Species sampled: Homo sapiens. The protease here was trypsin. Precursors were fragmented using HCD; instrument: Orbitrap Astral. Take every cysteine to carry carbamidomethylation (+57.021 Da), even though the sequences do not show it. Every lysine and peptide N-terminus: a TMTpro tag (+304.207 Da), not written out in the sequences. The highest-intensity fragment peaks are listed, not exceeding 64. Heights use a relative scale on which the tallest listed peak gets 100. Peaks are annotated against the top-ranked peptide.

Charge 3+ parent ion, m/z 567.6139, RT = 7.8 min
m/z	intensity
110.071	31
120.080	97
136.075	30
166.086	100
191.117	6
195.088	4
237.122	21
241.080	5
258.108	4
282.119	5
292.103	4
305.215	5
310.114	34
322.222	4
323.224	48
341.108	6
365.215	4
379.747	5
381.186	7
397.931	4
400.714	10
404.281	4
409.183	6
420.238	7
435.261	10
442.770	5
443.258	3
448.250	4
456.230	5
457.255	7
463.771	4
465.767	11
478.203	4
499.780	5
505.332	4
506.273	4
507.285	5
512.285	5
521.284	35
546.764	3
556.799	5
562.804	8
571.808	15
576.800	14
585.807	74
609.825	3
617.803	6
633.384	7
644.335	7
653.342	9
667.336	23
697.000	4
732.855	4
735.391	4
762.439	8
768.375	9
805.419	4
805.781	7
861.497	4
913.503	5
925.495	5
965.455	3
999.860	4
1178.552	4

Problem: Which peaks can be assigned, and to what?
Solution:
166.086 → y_1
120.080 → imm F
585.807 → b_8++
521.284 → b_7++
110.071 → imm H
136.075 → imm Y
667.336 → b_9++
237.122 → y_2
576.800 → b_8-H2O++
400.714 → b_5++
768.375 → b_11++
420.238 → b_1
457.255 → b_6++
381.186 → int GHVS
913.503 → b_6
305.215 → intact tag
258.108 → int QE
732.855 → b_10++
195.088 → int GH
448.250 → b_6-H2O++

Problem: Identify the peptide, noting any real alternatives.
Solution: DGHVSLQEYMAF - 99%

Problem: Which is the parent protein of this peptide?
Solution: Spectrin alpha chain, non-erythrocytic 1 (SPTAN1, Q13813), residues 2383 to 2394.

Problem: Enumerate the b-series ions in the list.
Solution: b1, b5, b6, b7, b8, b9, b10 and b11.

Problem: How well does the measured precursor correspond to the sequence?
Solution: By calculation the m/z is 567.6140, which means an error of -0.1 ppm.

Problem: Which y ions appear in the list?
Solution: y1 and y2.